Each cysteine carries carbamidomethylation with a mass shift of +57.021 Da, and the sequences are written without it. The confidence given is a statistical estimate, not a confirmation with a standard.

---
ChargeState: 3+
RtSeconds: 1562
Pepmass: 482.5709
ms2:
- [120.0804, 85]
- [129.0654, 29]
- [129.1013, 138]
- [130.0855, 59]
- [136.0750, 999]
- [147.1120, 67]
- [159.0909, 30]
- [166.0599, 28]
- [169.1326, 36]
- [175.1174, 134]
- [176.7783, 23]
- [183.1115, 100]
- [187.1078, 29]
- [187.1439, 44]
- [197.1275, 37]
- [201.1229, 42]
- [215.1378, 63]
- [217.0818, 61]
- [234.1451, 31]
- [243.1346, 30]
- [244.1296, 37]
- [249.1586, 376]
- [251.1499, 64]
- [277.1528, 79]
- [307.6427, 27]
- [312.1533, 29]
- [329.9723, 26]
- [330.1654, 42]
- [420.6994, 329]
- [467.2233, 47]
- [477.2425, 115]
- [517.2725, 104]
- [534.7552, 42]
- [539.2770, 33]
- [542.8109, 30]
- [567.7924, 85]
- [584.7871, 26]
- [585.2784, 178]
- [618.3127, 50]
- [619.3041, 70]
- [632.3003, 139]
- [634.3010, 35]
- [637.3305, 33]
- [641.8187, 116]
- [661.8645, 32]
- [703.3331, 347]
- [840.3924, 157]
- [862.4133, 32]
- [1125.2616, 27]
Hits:
1. YLTDIHADAEAAR 0.99
Elemental formula: C62H96N18O22
Error: -2.6 ppm
Explained intensity: 74%
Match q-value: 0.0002
Protein match: Uncharacterized protein R144.12 (R144.12, Q629J5)
Location: 249-261
Stretches of unproven order: A9-A12
Identified fragments:
175.12  y1
517.27  y5
632.30  y6
703.33  y7
840.39  y8
420.70  y8++
477.24  y9++
534.76  y10++
585.28  y11++
641.82  y12++
277.15  b2
307.64  y6-H2O++
249.16  a2
187.14  internal LT-CO
197.13  internal LT-H2O
215.14  internal LT
217.08  internal TD
251.15  internal IH
312.15  internal LTD-H2O
330.17  internal LTD
467.22  internal TDIH
136.08  immonium Y

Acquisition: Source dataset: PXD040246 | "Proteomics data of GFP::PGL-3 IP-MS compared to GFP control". Biological source: Caenorhabditis elegans. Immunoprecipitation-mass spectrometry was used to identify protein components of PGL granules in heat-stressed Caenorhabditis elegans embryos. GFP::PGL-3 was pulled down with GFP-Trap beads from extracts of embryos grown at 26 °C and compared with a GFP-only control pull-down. Sample details: material: embryos; treatment: heat stress (26 °C); extract: GFP-Trap immunoprecipitation. Digestion: trypsin. The mass spectrometer used was Orbitrap Exploris 480, with HCD as the fragmentation method.